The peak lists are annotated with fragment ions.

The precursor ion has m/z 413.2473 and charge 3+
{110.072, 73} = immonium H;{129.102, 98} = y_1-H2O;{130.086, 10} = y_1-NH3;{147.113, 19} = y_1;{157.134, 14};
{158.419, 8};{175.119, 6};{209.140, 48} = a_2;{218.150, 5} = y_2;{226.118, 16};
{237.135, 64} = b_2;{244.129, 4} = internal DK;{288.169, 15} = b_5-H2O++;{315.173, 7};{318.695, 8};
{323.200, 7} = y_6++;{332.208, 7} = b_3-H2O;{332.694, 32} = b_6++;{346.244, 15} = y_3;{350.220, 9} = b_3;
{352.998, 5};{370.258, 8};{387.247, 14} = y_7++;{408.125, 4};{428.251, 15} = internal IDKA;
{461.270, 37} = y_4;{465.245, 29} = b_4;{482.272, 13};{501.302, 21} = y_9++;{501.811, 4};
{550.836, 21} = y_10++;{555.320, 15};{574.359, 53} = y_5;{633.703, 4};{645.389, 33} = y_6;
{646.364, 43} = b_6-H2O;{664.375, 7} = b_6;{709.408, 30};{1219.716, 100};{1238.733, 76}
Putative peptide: HVIDKAIDKAK, confident, 99%
PTMs: none
Calculated mass: 1236.7190 Da
Mass error: +0.8 ppm
Intensity explained: 68%
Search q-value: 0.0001
Observed mass: 1236.720 Da
Stretches of unproven order: none

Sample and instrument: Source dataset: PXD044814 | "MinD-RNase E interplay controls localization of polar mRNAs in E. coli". Taxonomy: Escherichia coli. Experimental condition: strain: chi1488 (minicell-producing); material: minicells (cell poles); extract: anti-GFP pull-down of MS2-GFP-bound RNA, on-bead tryptic digest. The proteins underwent trypsin digestion. The instrument in this experiment was Q Exactive Plus. Peaks come from MaxQuant's processed lists, in which most multiply charged fragments are given as 1+.